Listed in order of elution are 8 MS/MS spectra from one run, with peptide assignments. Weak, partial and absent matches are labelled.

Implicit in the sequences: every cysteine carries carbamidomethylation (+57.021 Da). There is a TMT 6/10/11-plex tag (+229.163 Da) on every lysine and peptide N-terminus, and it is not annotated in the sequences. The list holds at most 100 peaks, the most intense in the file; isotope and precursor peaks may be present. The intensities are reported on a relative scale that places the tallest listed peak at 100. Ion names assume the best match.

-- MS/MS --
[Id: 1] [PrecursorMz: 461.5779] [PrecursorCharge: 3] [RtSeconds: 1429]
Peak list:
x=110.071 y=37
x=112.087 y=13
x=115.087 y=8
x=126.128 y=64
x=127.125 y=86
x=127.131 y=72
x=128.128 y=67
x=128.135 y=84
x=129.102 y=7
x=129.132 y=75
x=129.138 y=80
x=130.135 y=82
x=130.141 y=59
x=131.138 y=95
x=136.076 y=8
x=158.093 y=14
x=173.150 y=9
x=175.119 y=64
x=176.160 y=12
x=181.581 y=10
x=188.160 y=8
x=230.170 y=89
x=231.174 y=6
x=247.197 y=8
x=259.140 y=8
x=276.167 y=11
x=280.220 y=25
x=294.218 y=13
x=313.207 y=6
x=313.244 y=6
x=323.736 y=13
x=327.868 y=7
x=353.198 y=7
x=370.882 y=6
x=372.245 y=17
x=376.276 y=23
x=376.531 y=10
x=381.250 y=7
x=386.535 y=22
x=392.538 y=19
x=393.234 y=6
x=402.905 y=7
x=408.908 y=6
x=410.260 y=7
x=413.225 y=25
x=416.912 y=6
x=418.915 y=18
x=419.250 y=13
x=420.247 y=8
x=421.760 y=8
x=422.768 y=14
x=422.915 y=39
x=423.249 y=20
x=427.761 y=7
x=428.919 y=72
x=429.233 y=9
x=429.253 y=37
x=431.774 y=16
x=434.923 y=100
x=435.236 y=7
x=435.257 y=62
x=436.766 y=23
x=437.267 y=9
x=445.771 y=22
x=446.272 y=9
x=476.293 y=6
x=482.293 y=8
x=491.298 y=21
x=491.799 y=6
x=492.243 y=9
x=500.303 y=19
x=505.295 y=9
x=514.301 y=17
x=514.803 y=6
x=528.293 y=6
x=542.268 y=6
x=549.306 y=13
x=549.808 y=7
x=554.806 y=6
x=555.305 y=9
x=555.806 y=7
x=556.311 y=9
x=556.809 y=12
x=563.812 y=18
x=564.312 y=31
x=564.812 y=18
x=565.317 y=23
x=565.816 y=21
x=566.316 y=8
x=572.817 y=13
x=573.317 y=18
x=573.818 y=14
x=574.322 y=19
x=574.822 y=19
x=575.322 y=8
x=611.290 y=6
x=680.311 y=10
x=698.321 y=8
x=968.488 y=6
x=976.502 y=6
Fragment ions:
- 131.138: reporter
- 230.170: intact tag
- 127.125: reporter
- 128.135: reporter
- 130.135: reporter
- 129.138: reporter
- 129.132: reporter
- 428.919: p-H3PO4+++
- 127.131: reporter
- 128.128: reporter
- 126.128: reporter
- 175.119: y1
- 130.141: reporter
- 110.071: H immonium
- 429.253: p-H3PO4+++ isotope
- 413.225: y3
- 436.766: b4-H3PO4++
- 372.245: b3-H3PO4++
- 158.093: y1-NH3
- 112.087: R-NH3 immonium
- 294.218: b1++
- 276.167: y2
- 505.295: b5-H3PO4++
- 437.267: b4-H3PO4++ isotope
- 698.321: y6-H3PO4
- 259.140: y2-NH3
- 611.290: y5-H3PO4
- 542.268: y4
- 231.174: intact tag isotope
Plausible peptides:
1. KSS[Phospho]EHTR	95%
Molecular formula: C49[13C]8H98N15[15N]2O20P | Monoisotopic mass: 1381.7121 Da | Error: -0.1 ppm

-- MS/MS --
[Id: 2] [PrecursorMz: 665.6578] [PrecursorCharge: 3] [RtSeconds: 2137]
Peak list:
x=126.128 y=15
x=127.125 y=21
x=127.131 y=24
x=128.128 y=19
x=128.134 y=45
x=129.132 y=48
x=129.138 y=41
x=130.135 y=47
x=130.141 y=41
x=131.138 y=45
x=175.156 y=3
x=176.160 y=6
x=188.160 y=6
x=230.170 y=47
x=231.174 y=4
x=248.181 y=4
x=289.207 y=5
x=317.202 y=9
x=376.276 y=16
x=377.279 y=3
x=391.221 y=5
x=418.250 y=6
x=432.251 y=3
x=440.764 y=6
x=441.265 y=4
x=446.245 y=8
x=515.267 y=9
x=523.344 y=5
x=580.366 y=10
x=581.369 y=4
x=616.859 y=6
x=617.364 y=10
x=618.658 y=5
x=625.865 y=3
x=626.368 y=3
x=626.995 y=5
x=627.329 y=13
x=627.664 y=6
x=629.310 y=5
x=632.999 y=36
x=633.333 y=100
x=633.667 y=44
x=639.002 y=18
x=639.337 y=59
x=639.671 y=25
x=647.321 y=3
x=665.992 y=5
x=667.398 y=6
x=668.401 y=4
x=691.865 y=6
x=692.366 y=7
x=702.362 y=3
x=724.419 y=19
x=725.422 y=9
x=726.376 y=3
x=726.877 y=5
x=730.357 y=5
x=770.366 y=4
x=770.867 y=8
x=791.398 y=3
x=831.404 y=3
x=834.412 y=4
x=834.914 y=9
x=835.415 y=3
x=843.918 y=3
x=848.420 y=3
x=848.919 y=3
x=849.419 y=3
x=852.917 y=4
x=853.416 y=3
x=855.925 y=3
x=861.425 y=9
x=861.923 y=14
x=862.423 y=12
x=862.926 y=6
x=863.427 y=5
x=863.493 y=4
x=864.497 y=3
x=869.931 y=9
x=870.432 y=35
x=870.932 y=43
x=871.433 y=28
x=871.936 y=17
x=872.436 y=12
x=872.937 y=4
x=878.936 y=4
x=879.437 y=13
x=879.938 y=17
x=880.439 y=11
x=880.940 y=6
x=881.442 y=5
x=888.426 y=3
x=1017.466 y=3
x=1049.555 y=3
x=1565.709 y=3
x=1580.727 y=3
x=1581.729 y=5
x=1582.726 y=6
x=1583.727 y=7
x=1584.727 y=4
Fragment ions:
- 129.132: reporter
- 130.135: reporter
- 230.170: intact tag
- 131.138: reporter
- 128.134: reporter
- 130.141: reporter
- 129.138: reporter
- 632.999: p-H3PO4+++
- 127.131: reporter
- 127.125: reporter
- 724.419: y5
- 128.128: reporter
- 376.276: y1
- 126.128: reporter
- 580.366: y3
- 725.422: y5 isotope
- 515.267: b3-H2O
- 317.202: b1
- 446.245: b2
- 667.398: y4
- 418.250: a2
- 440.764: y6++
- 730.357: b6-H3PO4
- 289.207: a1
- 523.344: y2
- 629.310: b5-H2O
- 231.174: intact tag isotope
- 863.493: y6-NH3
- 581.369: y3 isotope
- 668.401: y4 isotope
- 441.265: y6++ isotope
- 831.404: b7-H3PO4
- 377.279: y1 isotope
- 1017.466: b9-H3PO4
- 432.251: y6-NH3++
- 864.497: y6-NH3 isotope
- 726.376: y13-H3PO4++
- 1049.555: y8-NH3
- 647.321: b5
- 888.426: b8-H3PO4
Plausible peptides:
1. SESGGT[Phospho]TGERGSGFK	45%
2. SES[Phospho]GGTTGERGSGFK	35%
3. SESGGTT[Phospho]GERGSGFK	20%

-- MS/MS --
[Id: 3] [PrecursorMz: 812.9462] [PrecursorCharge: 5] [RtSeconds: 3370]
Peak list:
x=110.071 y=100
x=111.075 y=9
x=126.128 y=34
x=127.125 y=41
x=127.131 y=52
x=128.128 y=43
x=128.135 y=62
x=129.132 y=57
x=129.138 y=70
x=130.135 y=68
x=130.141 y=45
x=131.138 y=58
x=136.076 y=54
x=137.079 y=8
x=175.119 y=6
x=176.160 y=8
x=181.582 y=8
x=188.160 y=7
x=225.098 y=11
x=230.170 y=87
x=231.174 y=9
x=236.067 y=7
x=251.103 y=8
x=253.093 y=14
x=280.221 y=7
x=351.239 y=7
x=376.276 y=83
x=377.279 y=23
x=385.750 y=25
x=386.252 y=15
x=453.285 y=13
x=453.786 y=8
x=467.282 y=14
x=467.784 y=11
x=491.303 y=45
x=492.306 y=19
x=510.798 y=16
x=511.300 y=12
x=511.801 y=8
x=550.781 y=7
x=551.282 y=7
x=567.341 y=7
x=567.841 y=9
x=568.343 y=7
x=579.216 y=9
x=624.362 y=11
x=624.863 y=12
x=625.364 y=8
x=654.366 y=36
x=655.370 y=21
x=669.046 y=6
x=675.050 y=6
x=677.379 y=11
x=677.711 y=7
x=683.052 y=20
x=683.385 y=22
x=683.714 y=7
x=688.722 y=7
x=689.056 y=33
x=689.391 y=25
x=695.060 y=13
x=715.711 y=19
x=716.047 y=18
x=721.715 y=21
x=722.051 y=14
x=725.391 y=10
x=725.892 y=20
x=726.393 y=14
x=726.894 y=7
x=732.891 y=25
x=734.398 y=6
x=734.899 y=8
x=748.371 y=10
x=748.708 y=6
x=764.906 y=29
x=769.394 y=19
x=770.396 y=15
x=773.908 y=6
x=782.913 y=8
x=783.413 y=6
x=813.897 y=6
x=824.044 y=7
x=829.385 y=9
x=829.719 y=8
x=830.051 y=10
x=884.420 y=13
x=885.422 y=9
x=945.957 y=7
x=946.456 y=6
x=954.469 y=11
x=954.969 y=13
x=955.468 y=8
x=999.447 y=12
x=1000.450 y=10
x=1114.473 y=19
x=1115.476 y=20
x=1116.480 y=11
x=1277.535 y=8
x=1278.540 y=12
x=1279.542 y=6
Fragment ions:
- 110.071: H immonium
- 230.170: intact tag
- 376.276: y1
- 129.138: reporter
- 130.135: reporter
- 128.135: reporter
- 131.138: reporter
- 129.132: reporter
- 136.076: Y immonium
- 127.131: reporter
- 130.141: reporter
- 491.303: y2
- 128.128: reporter
- 127.125: reporter
- 654.366: y3
- 126.128: reporter
- 385.750: b3-H3PO4++
- 377.279: y1 isotope
- 655.370: y3 isotope
- 1115.476: y7 isotope
- 1114.473: y7
- 769.394: y4
- 492.306: y2 isotope
- 510.798: b5-H3PO4++
- 386.252: b3-H3PO4++ isotope
- 770.396: y4 isotope
- 253.093: internal-DH
- 467.282: b4-H3PO4++
- 884.420: y5
- 511.300: b5-H3PO4++ isotope
- 624.863: b7-H3PO4++ isotope
- 999.447: y6
- 1278.540: y8 isotope
- 225.098: internal-DH-CO
- 467.784: b4-H3PO4++ isotope
- 1116.480: y7 2nd isotope
- 624.362: b7-H3PO4++
- 725.391: b9-H3PO4++
- 1000.450: y6 isotope
- 885.422: y5 isotope
- 231.174: intact tag isotope
- 111.075: H immonium isotope
- 567.841: b6-H3PO4++ isotope
- 625.364: b7-H3PO4++ 2nd isotope
- 511.801: b5-H3PO4++ 2nd isotope
- 137.079: Y immonium isotope
- 251.103: internal-YS
- 1277.535: y8
- 551.282: b5-H2O++ isotope
- 351.239: b2++
- 567.341: b6-H3PO4++
- 568.343: b6-H3PO4++ 2nd isotope
- 550.781: b5-H2O++
- 1279.542: y8 2nd isotope
Plausible peptides:
1. KNS[Phospho]YSLNSDNNNDHM[Oxidation]QDDHYDDDDYDK	80%
2. KNSYS[Phospho]LNSDNNNDHM[Oxidation]QDDHYDDDDYDK	20%

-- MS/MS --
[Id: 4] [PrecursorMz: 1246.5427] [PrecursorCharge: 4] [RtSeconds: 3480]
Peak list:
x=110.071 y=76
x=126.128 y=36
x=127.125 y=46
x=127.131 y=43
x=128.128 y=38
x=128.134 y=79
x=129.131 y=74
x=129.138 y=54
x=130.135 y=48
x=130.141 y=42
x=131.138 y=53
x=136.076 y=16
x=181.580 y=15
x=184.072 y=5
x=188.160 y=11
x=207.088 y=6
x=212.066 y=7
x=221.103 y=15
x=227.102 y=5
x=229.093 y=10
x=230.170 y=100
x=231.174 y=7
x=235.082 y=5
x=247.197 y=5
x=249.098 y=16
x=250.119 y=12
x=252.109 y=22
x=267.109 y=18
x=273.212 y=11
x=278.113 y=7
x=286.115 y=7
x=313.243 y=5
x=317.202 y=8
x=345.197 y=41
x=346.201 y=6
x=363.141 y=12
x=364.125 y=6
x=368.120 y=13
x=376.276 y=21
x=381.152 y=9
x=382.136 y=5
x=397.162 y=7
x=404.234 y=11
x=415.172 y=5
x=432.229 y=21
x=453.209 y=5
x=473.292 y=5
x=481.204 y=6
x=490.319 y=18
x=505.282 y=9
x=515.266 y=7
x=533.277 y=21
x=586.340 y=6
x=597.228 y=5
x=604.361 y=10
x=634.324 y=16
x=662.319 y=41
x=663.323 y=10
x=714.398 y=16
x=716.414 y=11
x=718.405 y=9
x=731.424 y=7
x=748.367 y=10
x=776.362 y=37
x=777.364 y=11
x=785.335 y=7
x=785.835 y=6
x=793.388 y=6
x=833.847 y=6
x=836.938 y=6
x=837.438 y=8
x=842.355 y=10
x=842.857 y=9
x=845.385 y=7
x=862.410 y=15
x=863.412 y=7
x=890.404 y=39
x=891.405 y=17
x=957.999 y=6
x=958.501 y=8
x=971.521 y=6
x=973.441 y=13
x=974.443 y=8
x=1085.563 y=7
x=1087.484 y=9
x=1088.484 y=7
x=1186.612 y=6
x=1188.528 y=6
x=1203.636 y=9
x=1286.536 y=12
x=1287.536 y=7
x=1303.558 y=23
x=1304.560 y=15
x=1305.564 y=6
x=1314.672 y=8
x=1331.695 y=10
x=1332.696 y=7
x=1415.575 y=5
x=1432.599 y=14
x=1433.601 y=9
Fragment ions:
- 230.170: intact tag
- 128.134: reporter
- 110.071: H immonium
- 129.131: reporter
- 129.138: reporter
- 131.138: reporter
- 130.135: reporter
- 127.125: reporter
- 127.131: reporter
- 130.141: reporter
- 345.197: b1
- 662.319: b4
- 890.404: b6
- 128.128: reporter
- 776.362: b5
- 126.128: reporter
- 252.109: internal-HN
- 533.277: b3
- 376.276: y1
- 432.229: b2
- 490.319: y2
- 267.109: internal-EH
- 891.405: b6 isotope
- 249.098: internal-EH-H2O
- 136.076: Y immonium
- 634.324: a4
- 862.410: a6
- 973.441: b7-CH4SO
- 250.119: internal-NY-CO
- 363.141: internal-EHN-H2O
- 777.364: b5 isotope
- 404.234: a2
- 229.093: internal-NN
- 748.367: a5
- 1331.695: y9
- 604.361: y3
- 663.323: b4 isotope
- 505.282: a3
- 1087.484: b8-CH4SO
- 381.152: internal-EHN
- 718.405: y4
- 1203.636: y8
- 958.501: y14++ isotope
- 317.202: a1
- 1314.672: y9-NH3
- 837.438: y12++ isotope
- 974.443: b7-CH4SO isotope
- 515.266: b3-H2O
- 1085.563: y7-NH3
- 286.115: internal-NNG
- 863.412: a6 isotope
- 278.113: internal-NY
- 1088.484: b8-CH4SO isotope
- 231.174: intact tag isotope
- 1332.696: y9 isotope
- 836.938: y12++
- 1186.612: y8-NH3
- 364.125: internal-DEH-H2O
- 957.999: y14++
- 971.521: y6-NH3
- 346.201: b1 isotope
- 415.172: internal-HNY
- 382.136: internal-DEH
- 473.292: y2-NH3
Plausible peptides:
1. DSTENNM[Oxidation]NT[Phospho]DEHNYYNNGNISSNDLENNIQTNNRNNNK	30%
2. DSTENNM[Oxidation]NTDEHNYYNNGNIS[Phospho]SNDLENNIQTNNRNNNK	25%
3. DSTENNM[Oxidation]NTDEHNYYNNGNISS[Phospho]NDLENNIQTNNRNNNK	25%
4. DSTENNM[Oxidation]NTDEHNY[Phospho]YNNGNISSNDLENNIQTNNRNNNK	5%
5. other	15%

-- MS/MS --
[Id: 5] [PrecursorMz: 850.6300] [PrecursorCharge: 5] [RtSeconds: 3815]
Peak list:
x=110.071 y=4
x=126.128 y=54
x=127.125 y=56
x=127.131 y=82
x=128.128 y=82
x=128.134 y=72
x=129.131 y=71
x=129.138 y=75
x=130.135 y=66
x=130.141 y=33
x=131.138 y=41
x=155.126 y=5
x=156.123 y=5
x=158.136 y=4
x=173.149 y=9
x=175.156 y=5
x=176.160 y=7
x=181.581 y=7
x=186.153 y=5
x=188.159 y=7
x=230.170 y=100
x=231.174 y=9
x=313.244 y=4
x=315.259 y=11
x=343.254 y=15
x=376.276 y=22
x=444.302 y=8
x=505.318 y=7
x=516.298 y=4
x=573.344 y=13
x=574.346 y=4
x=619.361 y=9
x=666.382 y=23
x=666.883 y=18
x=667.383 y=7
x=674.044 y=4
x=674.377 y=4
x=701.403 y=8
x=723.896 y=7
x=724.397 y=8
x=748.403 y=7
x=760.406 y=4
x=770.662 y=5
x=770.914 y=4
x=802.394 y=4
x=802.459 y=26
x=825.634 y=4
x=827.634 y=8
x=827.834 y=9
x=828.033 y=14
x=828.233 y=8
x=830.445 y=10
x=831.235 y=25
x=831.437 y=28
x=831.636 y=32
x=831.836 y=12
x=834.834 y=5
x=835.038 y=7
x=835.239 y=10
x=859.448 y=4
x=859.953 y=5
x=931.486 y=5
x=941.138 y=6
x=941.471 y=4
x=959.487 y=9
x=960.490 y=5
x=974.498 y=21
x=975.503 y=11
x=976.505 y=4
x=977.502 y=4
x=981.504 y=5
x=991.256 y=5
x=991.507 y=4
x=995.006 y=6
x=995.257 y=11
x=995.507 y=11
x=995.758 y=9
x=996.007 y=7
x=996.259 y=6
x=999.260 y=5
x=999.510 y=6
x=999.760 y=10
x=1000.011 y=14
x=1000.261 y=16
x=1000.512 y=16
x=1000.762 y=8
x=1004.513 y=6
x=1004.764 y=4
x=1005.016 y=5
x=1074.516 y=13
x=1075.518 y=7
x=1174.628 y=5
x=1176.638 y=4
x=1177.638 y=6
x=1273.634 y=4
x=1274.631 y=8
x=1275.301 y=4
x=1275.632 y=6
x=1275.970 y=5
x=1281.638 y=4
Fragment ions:
- 230.170: intact tag
- 128.128: reporter
- 127.131: reporter
- 129.138: reporter
- 128.134: reporter
- 129.131: reporter
- 130.135: reporter
- 127.125: reporter
- 126.128: reporter
- 131.138: reporter
- 130.141: reporter
- 666.382: y7++
- 376.276: y1
- 974.498: y6
- 666.883: y7++ isotope
- 343.254: b1
- 573.344: b3
- 315.259: a1
- 975.503: y6 isotope
- 830.445: b5
- 619.361: y3
- 959.487: b6
- 231.174: intact tag isotope
- 444.302: b2
- 701.403: b4
- 724.397: y8++ isotope
- 505.318: y2
- 748.403: y4
- 667.383: y7++ 2nd isotope
- 723.896: y8++
- 960.490: b6 isotope
- 859.953: b11++ isotope
- 674.044: y11+++
- 859.448: b11++
- 674.377: y11+++ isotope
- 977.502: y6 3rd isotope
- 574.346: b3 isotope
- 976.505: y6 2nd isotope
Plausible peptides:
1. LTEQEENGTKESS[Phospho]EETKDDKPEENEK	55%
2. LTEQEENGTKES[Phospho]SEETKDDKPEENEK	30%
3. LTEQEENGTKESSEET[Phospho]KDDKPEENEK	10%

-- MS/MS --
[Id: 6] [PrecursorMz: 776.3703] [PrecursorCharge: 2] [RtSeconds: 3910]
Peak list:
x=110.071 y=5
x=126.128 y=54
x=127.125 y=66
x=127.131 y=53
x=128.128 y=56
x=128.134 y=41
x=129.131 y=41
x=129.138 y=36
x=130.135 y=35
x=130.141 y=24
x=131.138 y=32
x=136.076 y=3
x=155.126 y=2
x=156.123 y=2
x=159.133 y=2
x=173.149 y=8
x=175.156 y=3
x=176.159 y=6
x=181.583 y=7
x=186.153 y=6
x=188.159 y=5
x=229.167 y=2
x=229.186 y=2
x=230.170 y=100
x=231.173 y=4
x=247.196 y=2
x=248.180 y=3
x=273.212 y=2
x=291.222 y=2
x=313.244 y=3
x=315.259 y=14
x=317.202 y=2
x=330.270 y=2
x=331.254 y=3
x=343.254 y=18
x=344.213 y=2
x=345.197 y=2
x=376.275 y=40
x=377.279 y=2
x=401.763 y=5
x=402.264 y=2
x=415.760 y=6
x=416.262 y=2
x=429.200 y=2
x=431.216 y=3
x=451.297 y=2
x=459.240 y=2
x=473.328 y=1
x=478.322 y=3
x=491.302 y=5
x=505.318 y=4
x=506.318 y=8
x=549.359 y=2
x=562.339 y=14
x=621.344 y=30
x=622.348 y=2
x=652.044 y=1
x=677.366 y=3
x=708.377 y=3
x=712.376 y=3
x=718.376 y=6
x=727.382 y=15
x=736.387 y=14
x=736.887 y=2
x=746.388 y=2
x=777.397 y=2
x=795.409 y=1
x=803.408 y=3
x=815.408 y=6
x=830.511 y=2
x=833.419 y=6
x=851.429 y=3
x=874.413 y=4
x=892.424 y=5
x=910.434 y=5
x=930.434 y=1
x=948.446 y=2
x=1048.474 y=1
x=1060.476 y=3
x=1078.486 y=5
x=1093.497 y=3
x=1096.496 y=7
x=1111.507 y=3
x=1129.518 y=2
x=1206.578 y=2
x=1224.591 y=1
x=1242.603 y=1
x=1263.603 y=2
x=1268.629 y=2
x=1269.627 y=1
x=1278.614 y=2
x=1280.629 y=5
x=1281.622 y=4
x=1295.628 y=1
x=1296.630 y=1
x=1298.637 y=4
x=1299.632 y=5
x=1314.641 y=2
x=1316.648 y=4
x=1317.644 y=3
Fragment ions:
- 230.170: intact tag
- 127.125: reporter
- 128.128: reporter
- 126.128: reporter
- 127.131: reporter
- 129.131: reporter
- 128.134: reporter
- 376.275: y1
- 129.138: reporter
- 130.135: reporter
- 131.138: reporter
- 621.344: b3
- 130.141: reporter
- 343.254: b1
- 727.382: p-H3PO4++
- 562.339: y3
- 315.259: a1
- 506.318: b2
- 833.419: y6-H3PO4
- 1078.486: b8-H3PO4
- 892.424: b6-H3PO4
- 491.302: y2
- 231.173: intact tag isotope
- 677.366: y4
- 1111.507: y8-H3PO4
- 136.076: Y immonium
- 478.322: a2
- 708.377: b4
- 746.388: y5-H3PO4
- 377.279: y1 isotope
- 948.446: y7-H3PO4
- 622.348: b3 isotope
Plausible peptides:
1. LYDSS[Phospho]DADK	65%
2. LYDS[Phospho]SDADK	35%

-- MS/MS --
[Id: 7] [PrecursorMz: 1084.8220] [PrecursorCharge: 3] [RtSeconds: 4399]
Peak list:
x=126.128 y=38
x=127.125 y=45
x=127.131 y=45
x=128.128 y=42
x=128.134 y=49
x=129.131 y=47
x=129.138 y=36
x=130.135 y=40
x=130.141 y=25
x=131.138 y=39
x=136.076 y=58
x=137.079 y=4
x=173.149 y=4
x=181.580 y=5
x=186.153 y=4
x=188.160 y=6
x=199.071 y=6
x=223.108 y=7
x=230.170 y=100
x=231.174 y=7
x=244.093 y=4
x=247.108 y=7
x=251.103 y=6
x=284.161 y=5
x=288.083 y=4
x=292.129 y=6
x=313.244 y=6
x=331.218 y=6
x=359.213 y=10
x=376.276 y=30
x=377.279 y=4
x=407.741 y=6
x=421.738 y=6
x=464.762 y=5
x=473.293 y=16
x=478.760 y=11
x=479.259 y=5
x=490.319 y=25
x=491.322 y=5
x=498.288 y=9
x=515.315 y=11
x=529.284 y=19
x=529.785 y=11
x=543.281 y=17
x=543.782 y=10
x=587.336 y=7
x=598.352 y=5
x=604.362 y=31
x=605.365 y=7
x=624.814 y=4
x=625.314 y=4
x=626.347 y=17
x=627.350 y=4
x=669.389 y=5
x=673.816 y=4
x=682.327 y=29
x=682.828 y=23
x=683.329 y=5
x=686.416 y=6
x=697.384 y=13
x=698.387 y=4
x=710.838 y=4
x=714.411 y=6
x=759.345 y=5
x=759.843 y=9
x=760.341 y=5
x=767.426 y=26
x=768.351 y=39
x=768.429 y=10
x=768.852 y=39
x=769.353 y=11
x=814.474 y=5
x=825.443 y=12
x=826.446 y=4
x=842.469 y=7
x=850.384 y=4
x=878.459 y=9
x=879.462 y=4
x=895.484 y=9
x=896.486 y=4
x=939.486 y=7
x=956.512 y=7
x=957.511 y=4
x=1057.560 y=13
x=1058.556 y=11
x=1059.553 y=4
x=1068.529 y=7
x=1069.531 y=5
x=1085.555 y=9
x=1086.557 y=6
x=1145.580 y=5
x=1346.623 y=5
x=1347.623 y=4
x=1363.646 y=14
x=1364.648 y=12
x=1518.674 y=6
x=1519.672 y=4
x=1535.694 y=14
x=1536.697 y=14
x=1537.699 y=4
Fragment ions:
- 230.170: intact tag
- 136.076: Y immonium
- 128.134: reporter
- 129.131: reporter
- 127.131: reporter
- 127.125: reporter
- 128.128: reporter
- 130.135: reporter
- 131.138: reporter
- 768.351: b11++
- 768.852: b11++ isotope
- 126.128: reporter
- 129.138: reporter
- 604.362: y3
- 376.276: y1
- 682.327: b9++
- 767.426: y4
- 130.141: reporter
- 490.319: y2
- 682.828: b9++ isotope
- 543.281: b7++
- 626.347: b3-NH3
- 473.293: y2-NH3
- 1363.646: b9
- 1535.694: b11
- 1536.697: b11 isotope
- 697.384: b4-NH3
- 1364.648: b9 isotope
- 825.443: b5-NH3
- 769.353: b11++ 2nd isotope
- 478.760: b6++
- 515.315: b2
- 543.782: b7++ isotope
- 768.429: y4 isotope
- 359.213: b1
- 759.843: b11-NH3++
- 895.484: y5
- 878.459: y5-NH3
- 498.288: b2-NH3
- 605.365: y3 isotope
- 842.469: b5
- 1068.529: b7-NH3
- 231.174: intact tag isotope
- 939.486: b6-NH3
- 587.336: y3-NH3
- 223.108: internal-SY-CO
- 956.512: b6
- 714.411: b4
- 251.103: internal-SY
- 331.218: a1
- 292.129: internal-YQ
- 421.738: b5++
- 1518.674: b11-NH3
- 686.416: a4
- 1346.623: b9-NH3
- 759.345: b11-H2O++
- 479.259: b6++ isotope
- 1145.580: y7
- 814.474: a5
- 683.329: b9++ 2nd isotope
- 760.341: b11-NH3++ isotope
- 491.322: y2 isotope
- 1069.531: b7-NH3 isotope
- 288.083: internal-DGD
- 1519.672: b11-NH3 isotope
- 826.446: b5-NH3 isotope
- 673.816: b9-NH3++
- 624.814: b8++
- 896.486: y5 isotope
- 137.079: Y immonium isotope
- 850.384: y11-H2O++
- 627.350: b3-NH3 isotope
- 244.093: internal-NE
- 377.279: y1 isotope
- 710.838: b10++
- 625.314: b8++ isotope
- 879.462: y5-NH3 isotope
- 957.511: b6 isotope
- 1347.623: b9-NH3 isotope
- 1537.699: b11 2nd isotope
- 698.387: b4-NH3 isotope
Plausible peptides:
1. ERQAQNEYDGDYIS[Phospho]ESYQYNNK	75%
2. ERQAQNEYDGDY[Phospho]ISESYQYNNK	15%
3. ERQAQNEYDGDYISES[Phospho]YQYNNK	5%
4. ERQAQNEYDGDYISESY[Phospho]QYNNK	5%

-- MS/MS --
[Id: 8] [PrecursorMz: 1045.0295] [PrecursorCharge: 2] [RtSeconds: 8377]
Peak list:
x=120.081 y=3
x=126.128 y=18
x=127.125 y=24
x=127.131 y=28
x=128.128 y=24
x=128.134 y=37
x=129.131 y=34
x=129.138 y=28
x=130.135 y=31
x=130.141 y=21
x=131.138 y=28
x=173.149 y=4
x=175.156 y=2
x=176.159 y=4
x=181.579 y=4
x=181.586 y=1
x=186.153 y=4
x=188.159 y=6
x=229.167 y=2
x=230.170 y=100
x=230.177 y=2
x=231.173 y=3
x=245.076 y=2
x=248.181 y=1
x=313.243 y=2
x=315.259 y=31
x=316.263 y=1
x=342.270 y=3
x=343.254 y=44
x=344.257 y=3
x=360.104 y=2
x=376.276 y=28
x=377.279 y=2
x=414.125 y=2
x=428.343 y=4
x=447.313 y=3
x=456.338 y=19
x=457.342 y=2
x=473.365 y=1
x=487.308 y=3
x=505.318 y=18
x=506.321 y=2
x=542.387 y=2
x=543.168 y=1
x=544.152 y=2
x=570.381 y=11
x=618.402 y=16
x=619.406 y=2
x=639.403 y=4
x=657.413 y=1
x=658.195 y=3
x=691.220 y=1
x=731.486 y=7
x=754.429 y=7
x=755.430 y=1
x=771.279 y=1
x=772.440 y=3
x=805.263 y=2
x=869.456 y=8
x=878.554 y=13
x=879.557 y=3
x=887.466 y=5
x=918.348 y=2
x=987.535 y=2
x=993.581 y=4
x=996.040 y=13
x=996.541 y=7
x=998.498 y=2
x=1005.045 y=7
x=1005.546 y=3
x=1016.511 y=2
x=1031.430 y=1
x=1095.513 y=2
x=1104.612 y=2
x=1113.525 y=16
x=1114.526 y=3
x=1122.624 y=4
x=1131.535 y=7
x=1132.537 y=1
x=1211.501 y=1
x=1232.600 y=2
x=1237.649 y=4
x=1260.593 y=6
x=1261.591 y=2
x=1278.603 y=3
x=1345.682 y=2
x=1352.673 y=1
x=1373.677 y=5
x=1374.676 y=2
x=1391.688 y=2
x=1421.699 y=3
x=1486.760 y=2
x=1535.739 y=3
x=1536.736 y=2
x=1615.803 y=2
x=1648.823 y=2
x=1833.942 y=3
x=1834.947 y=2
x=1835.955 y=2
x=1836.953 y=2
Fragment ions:
- 230.170: intact tag
- 343.254: b1
- 128.134: reporter
- 129.131: reporter
- 130.135: reporter
- 315.259: a1
- 129.138: reporter
- 131.138: reporter
- 127.131: reporter
- 376.276: y1
- 128.128: reporter
- 127.125: reporter
- 130.141: reporter
- 456.338: b2
- 126.128: reporter
- 505.318: y2
- 618.402: y3
- 1113.525: b8-H3PO4
- 878.554: y5
- 996.040: p-H3PO4++
- 570.381: b3
- 869.456: b6-H3PO4
- 754.429: b5-H3PO4
- 731.486: y4
- 996.541: p-H3PO4++ isotope
- 1260.593: b9-H3PO4
- 1373.677: b10-H3PO4
- 1122.624: y7
- 639.403: b4-H3PO4
- 428.343: a2
- 1237.649: y8
- 993.581: y6
- 231.173: intact tag isotope
- 120.081: F immonium
- 1535.739: y11-H3PO4
- 1114.526: b8-H3PO4 isotope
- 1421.699: y10-H3PO4
- 487.308: y2-H2O
- 344.257: b1 isotope
- 879.557: y5 isotope
- 1648.823: y12-H3PO4
- 998.498: b7-H3PO4
- 1104.612: y7-H2O
- 542.387: a3
- 377.279: y1 isotope
- 1486.760: b11-H3PO4
- 457.342: b2 isotope
- 1261.591: b9-H3PO4 isotope
- 1374.676: b10-H3PO4 isotope
- 360.104: internal-DDE
- 619.406: y3 isotope
- 245.076: internal-DE
- 1536.736: y11-H3PO4 isotope
- 506.321: y2 isotope
- 1615.803: b12-H3PO4
- 316.263: a1 isotope
- 1211.501: b8
- 1352.673: y9
- 755.430: b5-H3PO4 isotope
Plausible peptides:
1. IINS[Phospho]DDEDFLLEK	99%
Molecular formula: C84[13C]8H148N17[15N]2O33P | Monoisotopic mass: 2088.0434 Da | Error: +0.5 ppm

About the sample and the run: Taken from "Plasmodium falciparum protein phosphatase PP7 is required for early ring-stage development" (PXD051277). The sample is from Plasmodium falciparum 3D7. Sample details: strain: 3D7 DiCre PP7-HA:loxP; material: schizonts (saponin-lysed parasite pellet); medium: RPMI 1640 with Albumax II in human erythrocytes; extract: SMOAC phosphopeptide enrichment, basic reversed-phase fractionation; tmt channels: vehicle (DMSO) vs rapamycin-induced PP7 disruption, 5 each; fraction: fraction 4. The protease here was trypsin. The spectra come from Orbitrap Eclipse, and fragmentation was by HCD.